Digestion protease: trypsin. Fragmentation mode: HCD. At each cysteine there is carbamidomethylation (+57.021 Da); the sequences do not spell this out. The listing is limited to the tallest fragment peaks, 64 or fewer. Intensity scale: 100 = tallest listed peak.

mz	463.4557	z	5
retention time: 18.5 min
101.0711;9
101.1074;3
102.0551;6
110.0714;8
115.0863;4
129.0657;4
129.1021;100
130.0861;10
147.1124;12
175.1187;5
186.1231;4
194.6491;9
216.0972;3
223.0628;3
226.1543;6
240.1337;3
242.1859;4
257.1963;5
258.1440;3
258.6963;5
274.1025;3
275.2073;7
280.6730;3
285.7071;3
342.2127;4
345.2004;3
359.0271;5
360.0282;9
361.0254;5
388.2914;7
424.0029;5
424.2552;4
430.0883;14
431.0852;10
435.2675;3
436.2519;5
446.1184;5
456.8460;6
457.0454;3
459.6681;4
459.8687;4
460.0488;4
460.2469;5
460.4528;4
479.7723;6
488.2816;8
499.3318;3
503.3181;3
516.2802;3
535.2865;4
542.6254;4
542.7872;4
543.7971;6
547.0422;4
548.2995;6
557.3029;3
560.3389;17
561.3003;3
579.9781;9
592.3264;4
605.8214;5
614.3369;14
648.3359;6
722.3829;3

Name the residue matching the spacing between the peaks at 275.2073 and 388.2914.
The residue matching the gap of 113.0841 is leucine or isoleucine (L/I), residue mass 113.0841.

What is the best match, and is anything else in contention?
KKGGKVTGDSQPKEQGQGDLKK
Conf.: 99%

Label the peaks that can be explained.
147.1124 y(1) +K
275.2073 y(2) +K
388.2914 y(3) +L
194.6491 y(3)²⁺
503.3181 y(4) +D
560.3389 y(5) +G
280.6730 y(5)²⁺
614.3369 y(11)²⁺
257.1963 b(2) +KK
129.1021 b(2)²⁺
186.1231 b(4)²⁺ +GG
499.3318 b(5) +K
436.2519 b(9)²⁺
479.7723 b(10)²⁺ +S
543.7971 b(11)²⁺ +Q
592.3264 b(12)²⁺ +P
542.6254 b(16)³⁺
130.0861 y(1)-NH3
557.3029 y(10)-NH3²⁺
605.8214 y(11)-NH3²⁺
535.2865 b(11)-NH3²⁺
101.1074 a(1)
460.0488 p-NH3⁵⁺
216.0972 internal SQ
226.1543 internal PK
240.1337 internal KE-H2O
242.1859 internal LK
258.1440 internal KE
274.1025 internal TGD
342.2127 internal GGKV
101.0711 Q immonium
102.0551 E immonium
460.2469 p-NH3⁵⁺ isotope

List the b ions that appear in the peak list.
b2, b4, b5, b9, b10, b11, b12 and b16.

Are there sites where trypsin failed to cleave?
5: after K1, K2, K5, K13 and K21.